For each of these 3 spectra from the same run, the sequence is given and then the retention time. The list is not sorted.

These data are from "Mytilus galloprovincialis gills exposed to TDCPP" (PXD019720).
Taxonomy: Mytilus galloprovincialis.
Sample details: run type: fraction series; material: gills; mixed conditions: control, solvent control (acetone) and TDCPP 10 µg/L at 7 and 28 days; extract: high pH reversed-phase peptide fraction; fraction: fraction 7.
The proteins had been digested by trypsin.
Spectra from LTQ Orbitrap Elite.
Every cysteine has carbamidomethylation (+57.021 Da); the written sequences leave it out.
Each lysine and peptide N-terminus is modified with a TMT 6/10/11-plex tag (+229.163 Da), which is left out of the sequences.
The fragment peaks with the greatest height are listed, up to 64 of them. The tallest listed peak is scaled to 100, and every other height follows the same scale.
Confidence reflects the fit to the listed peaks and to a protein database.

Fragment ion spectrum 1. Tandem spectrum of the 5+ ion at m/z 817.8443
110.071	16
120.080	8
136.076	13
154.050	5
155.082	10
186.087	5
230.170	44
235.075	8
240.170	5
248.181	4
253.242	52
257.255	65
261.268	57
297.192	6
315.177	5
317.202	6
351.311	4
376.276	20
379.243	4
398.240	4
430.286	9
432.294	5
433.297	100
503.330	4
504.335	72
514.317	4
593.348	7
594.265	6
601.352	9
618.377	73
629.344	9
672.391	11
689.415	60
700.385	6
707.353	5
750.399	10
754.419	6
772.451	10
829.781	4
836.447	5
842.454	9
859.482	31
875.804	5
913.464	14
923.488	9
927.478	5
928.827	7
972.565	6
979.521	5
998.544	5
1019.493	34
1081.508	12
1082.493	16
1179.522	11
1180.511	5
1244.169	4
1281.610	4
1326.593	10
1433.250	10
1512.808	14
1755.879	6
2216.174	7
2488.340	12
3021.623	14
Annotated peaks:
433.297 y2
618.377 y4
504.335 y3
689.415 y5
230.170 intact tag
859.482 y7-CH4SO
376.276 y1
110.071 H immonium
1512.808 b9
136.076 Y immonium
672.391 y5-NH3
155.082 int GP
772.451 y6-CH4SO
430.286 b2
601.352 y4-NH3
923.488 y7
235.075 int SM[Oxidation]
120.080 F immonium
593.348 b3
317.202 b1
972.565 y8-CH4SO
979.521 b20+++
186.087 int AN
836.447 y6
829.781 b15+++
1244.169 b15++
Best match: SIYGNKFEDENFKLNHTGPGILSM[Oxidation]ANAGK (prob. 0.99)
Elution time: 132.8 minutes

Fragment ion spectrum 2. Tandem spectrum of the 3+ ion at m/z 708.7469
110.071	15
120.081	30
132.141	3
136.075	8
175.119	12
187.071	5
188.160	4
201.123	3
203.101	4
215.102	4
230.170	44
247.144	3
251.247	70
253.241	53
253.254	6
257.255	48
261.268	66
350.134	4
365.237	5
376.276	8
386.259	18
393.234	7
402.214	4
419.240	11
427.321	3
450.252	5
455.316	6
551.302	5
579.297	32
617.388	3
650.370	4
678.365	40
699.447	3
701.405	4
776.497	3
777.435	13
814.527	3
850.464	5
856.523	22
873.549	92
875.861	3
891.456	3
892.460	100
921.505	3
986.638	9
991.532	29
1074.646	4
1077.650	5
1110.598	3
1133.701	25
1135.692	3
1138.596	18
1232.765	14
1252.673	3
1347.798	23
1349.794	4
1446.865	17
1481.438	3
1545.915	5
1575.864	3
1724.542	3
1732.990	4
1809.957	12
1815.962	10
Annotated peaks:
892.460 b6
873.549 y5
230.170 intact tag
678.365 b4
579.297 b3
120.081 F immonium
991.532 b7
1133.701 y7
1347.798 y9
856.523 y5-NH3
1138.596 b8
1446.865 y10
1232.765 y8
777.435 b5
175.119 y1
419.240 y3
986.638 y6
136.075 Y immonium
393.234 b1
455.316 int PK
187.071 int GE
551.302 a3
450.252 b2
365.237 a1
650.370 a4
402.214 y3-NH3
215.102 int VD
1110.598 a8
776.497 y4
427.321 int PK-CO
247.144 int VF
Best match: YGEVVDVFIPKPFR (prob. 0.99)
Elution time: 182.1 minutes

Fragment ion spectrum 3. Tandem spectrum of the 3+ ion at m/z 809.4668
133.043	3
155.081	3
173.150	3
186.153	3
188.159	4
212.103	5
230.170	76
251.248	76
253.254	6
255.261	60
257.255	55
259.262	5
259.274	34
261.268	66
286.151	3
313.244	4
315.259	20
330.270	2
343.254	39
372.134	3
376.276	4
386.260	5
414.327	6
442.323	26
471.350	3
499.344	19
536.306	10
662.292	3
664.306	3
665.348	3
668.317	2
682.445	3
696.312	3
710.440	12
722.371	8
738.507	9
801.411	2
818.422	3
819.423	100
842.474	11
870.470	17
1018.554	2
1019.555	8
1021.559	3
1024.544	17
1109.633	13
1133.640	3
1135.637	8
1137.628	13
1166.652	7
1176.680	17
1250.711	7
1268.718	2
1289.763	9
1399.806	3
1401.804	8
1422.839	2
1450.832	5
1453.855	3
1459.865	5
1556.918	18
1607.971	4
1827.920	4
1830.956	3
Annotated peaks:
819.423 y5
230.170 intact tag
343.254 b1
442.323 b2
315.259 a1
499.344 b3
1556.918 y10
870.470 b6
1176.680 y6
1024.544 b8
1109.633 a9
1137.628 b9
710.440 b5
842.474 a6
536.306 y2
1289.763 y7
738.507 int PGIIK
722.371 y4
1250.711 b10
414.327 a2
1459.865 y9
212.103 int PN
376.276 y1
1607.971 b11
155.081 int GP
682.445 a5
133.043 C(cam) immonium
471.350 a3
665.348 y3
372.134 int PNC
801.411 y5-H2O
Best match: LVGPNCPGIIKPGECK (prob. 0.99)
Elution time: 117.0 minutes